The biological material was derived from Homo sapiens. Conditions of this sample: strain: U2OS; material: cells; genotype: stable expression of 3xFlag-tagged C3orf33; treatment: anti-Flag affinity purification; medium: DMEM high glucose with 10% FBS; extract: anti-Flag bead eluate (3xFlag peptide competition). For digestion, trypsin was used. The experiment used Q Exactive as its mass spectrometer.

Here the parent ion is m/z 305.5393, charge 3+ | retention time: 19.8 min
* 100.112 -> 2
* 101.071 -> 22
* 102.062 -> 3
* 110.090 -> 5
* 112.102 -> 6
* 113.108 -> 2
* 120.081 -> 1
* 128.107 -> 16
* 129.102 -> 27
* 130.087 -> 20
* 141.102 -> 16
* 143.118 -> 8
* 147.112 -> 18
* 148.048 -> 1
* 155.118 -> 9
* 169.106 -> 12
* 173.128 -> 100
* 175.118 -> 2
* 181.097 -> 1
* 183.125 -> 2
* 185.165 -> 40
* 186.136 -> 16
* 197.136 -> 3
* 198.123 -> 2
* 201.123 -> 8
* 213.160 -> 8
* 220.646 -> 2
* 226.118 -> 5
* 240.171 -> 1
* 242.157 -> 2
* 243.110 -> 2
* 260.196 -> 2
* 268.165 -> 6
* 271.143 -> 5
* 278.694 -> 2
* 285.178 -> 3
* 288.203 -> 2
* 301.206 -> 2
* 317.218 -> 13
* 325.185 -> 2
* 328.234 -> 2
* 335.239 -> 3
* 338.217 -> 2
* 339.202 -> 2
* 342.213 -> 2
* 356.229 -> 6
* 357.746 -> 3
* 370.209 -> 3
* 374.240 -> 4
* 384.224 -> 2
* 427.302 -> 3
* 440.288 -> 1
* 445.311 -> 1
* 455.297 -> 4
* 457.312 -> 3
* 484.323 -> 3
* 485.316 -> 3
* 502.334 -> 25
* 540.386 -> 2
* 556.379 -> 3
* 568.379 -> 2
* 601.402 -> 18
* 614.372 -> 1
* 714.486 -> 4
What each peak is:
| m/z | ion |
|---|---|
| 147.112 | y1 +K |
| 260.196 | y2 +L |
| 317.218 | y3 +G |
| 502.334 | y4 +K(cam) |
| 601.402 | y5 +V |
| 301.206 | y5^2 |
| 714.486 | y6 +L |
| 357.746 | y6^2 |
| 201.123 | b2 +TV |
| 129.102 | y1-H2O |
| 130.087 | y1-NH3 |
| 484.323 | y4-H2O |
| 173.128 | a2 |
| 185.165 | int(VL-CO) |
| 213.160 | int(VL) |
| 342.213 | int(VK(cam)G) |
| 356.229 | int(K(cam)GL) |
| 455.297 | int(LVK(cam)G) |
Peptide call: TVLVK(cam)GLK
Confidence: 70%
Also possible: none close
Precursor neutral mass: 913.596 Da